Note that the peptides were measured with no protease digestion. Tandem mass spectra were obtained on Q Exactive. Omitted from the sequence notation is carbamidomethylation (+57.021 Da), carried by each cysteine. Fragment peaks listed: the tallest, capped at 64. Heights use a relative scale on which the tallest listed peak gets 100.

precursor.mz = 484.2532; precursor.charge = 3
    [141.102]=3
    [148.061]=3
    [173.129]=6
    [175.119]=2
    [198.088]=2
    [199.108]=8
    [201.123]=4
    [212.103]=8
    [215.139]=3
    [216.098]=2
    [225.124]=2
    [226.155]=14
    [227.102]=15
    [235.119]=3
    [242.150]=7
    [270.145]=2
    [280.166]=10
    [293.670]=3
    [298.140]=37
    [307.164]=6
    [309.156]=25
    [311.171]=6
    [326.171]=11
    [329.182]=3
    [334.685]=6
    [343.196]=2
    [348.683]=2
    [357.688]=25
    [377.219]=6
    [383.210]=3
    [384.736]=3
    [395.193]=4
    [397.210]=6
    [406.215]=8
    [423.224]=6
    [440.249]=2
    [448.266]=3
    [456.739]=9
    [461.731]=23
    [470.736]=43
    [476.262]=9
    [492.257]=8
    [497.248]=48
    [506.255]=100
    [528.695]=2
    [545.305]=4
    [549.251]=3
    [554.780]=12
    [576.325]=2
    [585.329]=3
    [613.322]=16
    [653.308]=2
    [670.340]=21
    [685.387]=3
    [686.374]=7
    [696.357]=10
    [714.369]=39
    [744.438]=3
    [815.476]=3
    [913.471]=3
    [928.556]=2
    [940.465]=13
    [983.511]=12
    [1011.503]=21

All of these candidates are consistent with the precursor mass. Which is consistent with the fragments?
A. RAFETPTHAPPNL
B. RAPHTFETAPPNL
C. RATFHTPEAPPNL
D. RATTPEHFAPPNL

C fits best. b and y ions that find a matching peak: 7 for A, 7 for B, 13 for C and 7 for D.

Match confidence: 0.99
Assigned peaks: 343.196 -> y3 | 440.249 -> y4 | 476.262 -> b4 | 613.322 -> b5 | 307.164 -> b5 2+ | 714.369 -> b6 | 357.688 -> b6 2+ | 406.215 -> b7 2+ | 940.465 -> b8 | 470.736 -> b8 2+ | 1011.503 -> b9 | 506.255 -> b9 2+ | 554.780 -> b10 2+ | 326.171 -> y3-NH3 | 423.224 -> y4-NH3 | 696.357 -> b6-H2O | 348.683 -> b6-H2O 2+ | 397.210 -> b7-H2O 2+ | 461.731 -> b8-H2O 2+ | 497.248 -> b9-H2O 2+ | 448.266 -> a4 | 585.329 -> a5 | 686.374 -> a6 | 983.511 -> a9 | 199.108 -> TP internal | 212.103 -> PN internal | 227.102 -> PE internal | 298.140 -> PEA internal | 309.156 -> PPN internal | 395.193 -> PEAP internal